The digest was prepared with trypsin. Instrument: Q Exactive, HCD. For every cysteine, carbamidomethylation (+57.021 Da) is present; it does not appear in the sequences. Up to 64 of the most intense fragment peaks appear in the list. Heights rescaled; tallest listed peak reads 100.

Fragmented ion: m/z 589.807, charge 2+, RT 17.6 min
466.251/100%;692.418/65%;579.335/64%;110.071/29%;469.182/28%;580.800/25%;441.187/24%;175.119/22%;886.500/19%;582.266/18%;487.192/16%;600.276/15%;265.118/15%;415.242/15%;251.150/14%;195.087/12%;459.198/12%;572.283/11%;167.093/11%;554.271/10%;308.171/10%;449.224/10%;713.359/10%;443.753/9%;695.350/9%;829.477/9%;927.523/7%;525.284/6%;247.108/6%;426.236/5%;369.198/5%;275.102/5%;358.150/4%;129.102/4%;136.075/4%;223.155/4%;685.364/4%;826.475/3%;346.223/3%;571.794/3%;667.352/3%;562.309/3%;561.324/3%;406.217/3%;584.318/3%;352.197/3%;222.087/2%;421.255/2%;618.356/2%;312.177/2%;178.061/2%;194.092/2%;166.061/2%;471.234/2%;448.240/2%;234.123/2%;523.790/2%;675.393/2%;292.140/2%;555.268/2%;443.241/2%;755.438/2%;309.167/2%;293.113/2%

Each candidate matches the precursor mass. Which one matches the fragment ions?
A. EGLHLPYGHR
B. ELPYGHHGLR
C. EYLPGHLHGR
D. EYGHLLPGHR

Option D. For the b and y ions, the match counts are 4 for A, 2 for B, 6 for C and 15 for D.

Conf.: high, 99%
Interpreted peaks:
  110.071 Imm-H
  136.075 Imm-Y
  167.093 internal-GH-CO
  175.119 y1
  195.087 internal-GH
  223.155 internal-HL-CO
  251.150 internal-HL
  265.118 a2
  275.102 b2-H2O
  292.140 internal-PGH
  293.113 b2
  308.171 internal-GHL
  312.177 y2
  358.150 internal-YGH
  369.198 y3
  415.242 y7^2+
  421.255 internal-GHLL
  443.753 y8^2+
  448.240 y4-H2O
  449.224 y4-NH3
  459.198 a4
  466.251 y4
  469.182 b4-H2O
  471.234 internal-YGHL
  487.192 b4
  525.284 y9^2+
  562.309 y5-NH3
  572.283 a5
  579.335 y5
  580.800 p-H2O^2+
  582.266 b5-H2O
  600.276 b5
  675.393 y6-NH3
  685.364 a6
  692.418 y6
  695.350 b6-H2O
  713.359 b6
  829.477 y7
  886.500 y8